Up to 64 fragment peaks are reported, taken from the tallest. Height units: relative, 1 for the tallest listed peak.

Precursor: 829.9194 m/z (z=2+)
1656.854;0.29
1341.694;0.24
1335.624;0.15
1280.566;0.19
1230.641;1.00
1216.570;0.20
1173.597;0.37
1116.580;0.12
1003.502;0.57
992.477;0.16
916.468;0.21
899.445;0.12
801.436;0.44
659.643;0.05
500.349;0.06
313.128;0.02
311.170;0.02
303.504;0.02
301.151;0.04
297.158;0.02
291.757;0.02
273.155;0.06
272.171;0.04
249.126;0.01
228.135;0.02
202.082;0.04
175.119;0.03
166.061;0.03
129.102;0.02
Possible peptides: {"SGGVQGGLSN(deam)GEDIVIR": "98%"}
Elemental formula: C68H115N21O27; Precursor mass error: -1.7 ppm; Matched intensity: 68%; Backbone bonds with an ion: 10 of 16; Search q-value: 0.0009; Protein match: Chorismate synthase (CHLRE_03g145747v5, A0A2K3DVB7); Residues: 310-326; Organism: Chlamydomonas reinhardtii; Observed mass: 1657.824 Da; Order not fixed by the main ion series: S1-G3, G11-D13, I14-I16
Marked peaks:
y12: 1230.641
y9: 1003.502
y7: 801.436
y11: 1173.597
y8: 916.468
y10: 1116.580
y8-NH3: 899.445
y4: 500.349
a4: 273.155
b4: 301.151
b3: 202.082
y1: 175.119
internal-VQ: 228.135

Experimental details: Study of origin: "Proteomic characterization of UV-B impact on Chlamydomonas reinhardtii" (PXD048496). Sample organism: Chlamydomonas reinhardtii. The sample: material: cells, membrane-enriched pellet; treatment: UV-B; time: 16 h; medium: High Salt Medium. Digestion of the proteins employed trypsin. Spectrometer: Q Exactive HF.